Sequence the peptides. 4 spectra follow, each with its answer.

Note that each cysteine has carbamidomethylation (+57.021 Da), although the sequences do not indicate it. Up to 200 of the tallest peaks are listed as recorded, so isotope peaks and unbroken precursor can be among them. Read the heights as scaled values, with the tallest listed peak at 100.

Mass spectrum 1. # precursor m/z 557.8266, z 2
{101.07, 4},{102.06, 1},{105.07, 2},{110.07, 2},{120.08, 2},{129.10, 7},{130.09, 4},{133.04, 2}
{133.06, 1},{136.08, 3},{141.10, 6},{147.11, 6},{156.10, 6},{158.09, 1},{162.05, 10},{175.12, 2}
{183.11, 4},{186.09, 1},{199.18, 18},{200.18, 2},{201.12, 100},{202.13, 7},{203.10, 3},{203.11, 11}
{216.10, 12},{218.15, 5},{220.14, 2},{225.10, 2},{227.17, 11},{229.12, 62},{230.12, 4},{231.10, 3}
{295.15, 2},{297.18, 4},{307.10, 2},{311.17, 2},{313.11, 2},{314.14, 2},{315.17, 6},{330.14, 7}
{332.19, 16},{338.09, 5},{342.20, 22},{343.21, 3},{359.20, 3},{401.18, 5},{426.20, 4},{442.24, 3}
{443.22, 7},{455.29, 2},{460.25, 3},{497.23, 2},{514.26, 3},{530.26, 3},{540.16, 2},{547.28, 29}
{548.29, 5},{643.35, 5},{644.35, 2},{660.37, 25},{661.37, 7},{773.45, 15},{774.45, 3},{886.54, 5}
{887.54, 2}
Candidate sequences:
* DILLISQNAK - firm, 99%
Mods: none
Theoretical neutral mass: 1113.6394 Da
Intensity explained: 82%
Cleavages seen: 8 of 9
Neutral mass: 1113.639 Da
Fragment ions:
mz,ion
147.11,y1 +K
218.15,y2 +A
332.19,y3 +N
460.25,y4 +Q
547.28,y5 +S
660.37,y6 +I
773.45,y7 +L
886.54,y8 +L
229.12,b2 +DI
342.20,b3 +L
455.29,b4 +L
129.10,y1-H2O
130.09,y1-NH3
315.17,y3-NH3
442.24,y4-H2O
443.22,y4-NH3
530.26,y5-NH3
643.35,y6-NH3
201.12,a2
158.09,int(NA-CO)
186.09,int(NA)
199.18,int(IL-CO)
216.10,int(SQ)
227.17,int(IL)
314.14,int(QNA)
330.14,int(SQN)
401.18,int(SQNA)
101.07,Q immonium
200.18,int(IL-CO) 13C
202.13,a2 13C
230.12,b2 13C
343.21,b3 13C
548.29,y5 13C
644.35,y6-NH3 13C
661.37,y6 13C
774.45,y7 13C
887.54,y8 13C

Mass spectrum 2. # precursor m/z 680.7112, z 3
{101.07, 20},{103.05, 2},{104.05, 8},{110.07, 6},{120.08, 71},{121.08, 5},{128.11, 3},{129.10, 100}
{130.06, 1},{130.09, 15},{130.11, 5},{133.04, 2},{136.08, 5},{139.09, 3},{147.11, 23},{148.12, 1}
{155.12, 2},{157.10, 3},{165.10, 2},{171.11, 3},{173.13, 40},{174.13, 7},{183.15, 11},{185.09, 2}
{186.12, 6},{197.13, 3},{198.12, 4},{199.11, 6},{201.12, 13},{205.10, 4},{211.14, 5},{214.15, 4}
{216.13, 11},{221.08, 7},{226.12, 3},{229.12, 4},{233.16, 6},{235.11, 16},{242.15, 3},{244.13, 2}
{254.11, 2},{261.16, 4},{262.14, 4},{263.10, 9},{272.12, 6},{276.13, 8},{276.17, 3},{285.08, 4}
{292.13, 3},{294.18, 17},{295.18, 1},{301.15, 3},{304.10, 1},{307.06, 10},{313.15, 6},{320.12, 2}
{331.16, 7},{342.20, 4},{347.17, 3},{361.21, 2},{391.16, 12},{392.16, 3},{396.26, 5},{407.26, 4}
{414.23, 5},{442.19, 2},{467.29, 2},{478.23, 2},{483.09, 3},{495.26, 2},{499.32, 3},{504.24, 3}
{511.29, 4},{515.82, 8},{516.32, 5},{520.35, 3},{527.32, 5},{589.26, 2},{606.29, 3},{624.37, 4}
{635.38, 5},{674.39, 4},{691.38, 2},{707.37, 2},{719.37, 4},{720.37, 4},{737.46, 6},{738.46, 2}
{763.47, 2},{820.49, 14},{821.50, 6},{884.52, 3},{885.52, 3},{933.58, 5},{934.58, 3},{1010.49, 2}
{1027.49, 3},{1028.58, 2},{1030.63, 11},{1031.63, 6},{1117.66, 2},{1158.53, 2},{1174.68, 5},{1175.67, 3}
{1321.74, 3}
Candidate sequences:
* SKDFQLFGSPLGKDLLFK - firm, 99%
Mods: none
Theoretical neutral mass: 2039.1092 Da
Intensity explained: 62%
Cleavages seen: 16 of 17
Neutral mass: 2039.112 Da
Fragment ions:
mz,ion
147.11,y1 +K
294.18,y2 +F
407.26,y3 +L
520.35,y4 +L
635.38,y5 +D
763.47,y6 +K
820.49,y7 +G
933.58,y8 +L
467.29,y8(2+)
1030.63,y9 +P
515.82,y9(2+)
1117.66,y10 +S
1174.68,y11 +G
1321.74,y12 +F
216.13,b2 +SK
331.16,b3 +D
478.23,b4 +F
606.29,b5 +Q
719.37,b6 +L
1010.49,b9 +FGS
129.10,y1-H2O
130.09,y1-NH3
276.17,y2-H2O
198.12,b2-H2O
199.11,b2-NH3
313.15,b3-H2O
589.26,b5-NH3
691.38,a6
292.13,int(FGS)
301.15,int(GKD)
342.20,int(DLL)
391.16,int(DFQ)
396.26,int(PLGK)
414.23,int(LGKD)
504.24,int(DFQL)
511.29,int(PLGKD)
624.37,int(PLGKDL)
101.07,Q immonium
120.08,F immonium
121.08,F immonium 13C
130.11,y1-H2O 13C
148.12,y1 13C
295.18,y2 13C
392.16,int(DFQ) 13C
516.32,y9(2+) 13C
720.37,b6 13C
821.50,y7 13C
934.58,y8 13C
1031.63,y9 13C
1175.67,y11 13C

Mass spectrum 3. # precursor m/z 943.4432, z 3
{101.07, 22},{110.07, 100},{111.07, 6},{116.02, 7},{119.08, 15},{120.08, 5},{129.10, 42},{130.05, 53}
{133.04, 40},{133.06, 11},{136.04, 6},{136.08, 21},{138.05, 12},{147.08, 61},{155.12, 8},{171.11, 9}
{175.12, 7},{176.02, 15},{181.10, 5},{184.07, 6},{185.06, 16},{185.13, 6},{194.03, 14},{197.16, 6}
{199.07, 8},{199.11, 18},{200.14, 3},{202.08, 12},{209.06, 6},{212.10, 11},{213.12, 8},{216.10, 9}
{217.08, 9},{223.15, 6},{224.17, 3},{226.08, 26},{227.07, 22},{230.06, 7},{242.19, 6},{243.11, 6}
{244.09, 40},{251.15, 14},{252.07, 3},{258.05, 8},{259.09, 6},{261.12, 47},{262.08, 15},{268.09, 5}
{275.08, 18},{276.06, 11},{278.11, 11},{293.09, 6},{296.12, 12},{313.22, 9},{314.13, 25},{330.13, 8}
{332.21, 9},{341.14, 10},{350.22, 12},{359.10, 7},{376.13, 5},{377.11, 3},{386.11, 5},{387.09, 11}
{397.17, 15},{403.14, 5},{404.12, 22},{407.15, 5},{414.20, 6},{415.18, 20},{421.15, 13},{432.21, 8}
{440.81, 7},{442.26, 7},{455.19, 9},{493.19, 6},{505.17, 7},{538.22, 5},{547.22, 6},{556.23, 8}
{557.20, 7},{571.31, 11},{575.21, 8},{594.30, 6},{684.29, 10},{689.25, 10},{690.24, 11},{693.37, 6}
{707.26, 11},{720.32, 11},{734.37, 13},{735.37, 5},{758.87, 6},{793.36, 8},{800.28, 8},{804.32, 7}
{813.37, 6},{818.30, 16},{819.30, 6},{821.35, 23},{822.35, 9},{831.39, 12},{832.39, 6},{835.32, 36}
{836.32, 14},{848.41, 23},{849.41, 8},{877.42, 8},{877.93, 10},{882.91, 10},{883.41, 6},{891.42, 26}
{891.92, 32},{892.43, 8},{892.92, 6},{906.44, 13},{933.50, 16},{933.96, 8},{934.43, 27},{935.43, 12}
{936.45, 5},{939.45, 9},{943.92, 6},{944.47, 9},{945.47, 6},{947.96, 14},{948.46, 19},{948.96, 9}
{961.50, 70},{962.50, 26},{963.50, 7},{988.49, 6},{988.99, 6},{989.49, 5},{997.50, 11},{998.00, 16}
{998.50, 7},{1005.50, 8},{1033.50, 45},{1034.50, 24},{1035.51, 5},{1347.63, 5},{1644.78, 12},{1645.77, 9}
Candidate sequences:
* KLAEEYNIPNENTQHLVPTDTCNQ - firm, 99%
Mods: only the fixed ones
Theoretical neutral mass: 2827.3083 Da
Intensity explained: 66%
Cleavages seen: 15 of 23
From protein: Odorant-binding protein (Obp1f, P08937)
Residues: 149-172
Neutral mass: 2827.308 Da
Fragment ions:
mz,ion
147.08,y1 +Q
261.12,y2 +N
421.15,y3 +C
835.32,y7
242.19,b2 +KL
313.22,b3 +A
442.26,b4 +E
571.31,b5 +E
734.37,b6 +Y
848.41,b7 +N
961.50,b8 +I
758.87,b13(2+)
1644.78,b14 +Q
891.42,b15(2+) +H
947.96,b16(2+) +L
997.50,b17(2+) +V
130.05,y1-NH3
243.11,y2-H2O
244.09,y2-NH3
403.14,y3-H2O
404.12,y3-NH3
505.17,y4-NH3
818.30,y7-NH3
224.17,b2-H2O
213.12,b4-NH3(2+)
831.39,b7-NH3
882.91,b15-NH3(2+)
939.45,b16-NH3(2+)
988.49,b17-H2O(2+)
933.50,a8
171.11,int(PT-CO)
181.10,int(PT-H2O)
185.13,int(LA)
199.07,int(TD-H2O)
199.11,int(PT)
212.10,int(PN)
216.10,int(NT)
217.08,int(TD)
223.15,int(HL-CO)
251.15,int(HL)
259.09,int(EE)
262.08,int(TC)
275.08,int(CN)
278.11,int(YN)
296.12,int(PTD-H2O)
314.13,int(PTD)
330.13,int(AEE)
341.14,int(PNE)
350.22,int(HLV)
359.10,int(DTC-H2O)
376.13,int(TCN)
377.11,int(DTC)
407.15,int(EYN)
415.18,int(PTDT)
455.19,int(PNEN)
493.19,int(AEEY)
556.23,int(PNENT)
575.21,int(PTDTC)
684.29,int(PNENTQ)
689.25,int(PTDTCN)
101.07,Q immonium
110.07,H immonium
133.04,C(cam) immonium
136.08,Y immonium
111.07,H immonium 13C
735.37,b6 13C
819.30,y7-NH3 13C
832.39,b7-NH3 13C
836.32,y7 13C
849.41,b7 13C
883.41,b15-NH3(2+) 13C
891.92,b15(2+) 13C
892.43,b15(2+) 13C2
892.92,b15(2+) 13C3
948.46,b16(2+) 13C
948.96,b16(2+) 13C2
962.50,b8 13C
963.50,b8 13C2
988.99,b17-H2O(2+) 13C
989.49,b17-H2O(2+) 13C2
998.00,b17(2+) 13C
998.50,b17(2+) 13C2
1645.77,b14 13C

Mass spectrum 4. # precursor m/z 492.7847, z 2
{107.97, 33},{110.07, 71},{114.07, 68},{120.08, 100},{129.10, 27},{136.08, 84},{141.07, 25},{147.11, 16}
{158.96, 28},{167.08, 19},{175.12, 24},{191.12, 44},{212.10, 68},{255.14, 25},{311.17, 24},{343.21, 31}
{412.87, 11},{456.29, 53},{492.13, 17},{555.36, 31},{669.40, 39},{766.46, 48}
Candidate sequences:
* AFPNVIAPR - firm, 99%
Mods: none
Theoretical neutral mass: 983.5553 Da
Intensity explained: 55%
Cleavages seen: 6 of 8
Neutral mass: 983.555 Da
Fragment ions:
mz,ion
175.12,y1 +R
343.21,y3 +AP
456.29,y4 +I
555.36,y5 +V
669.40,y6 +N
766.46,y7 +P
255.14,y2-NH3
191.12,a2
212.10,int(PN)
311.17,int(PNV)
120.08,F immonium

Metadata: The sample was sourced from Rattus norvegicus. The proteins underwent trypsin digestion.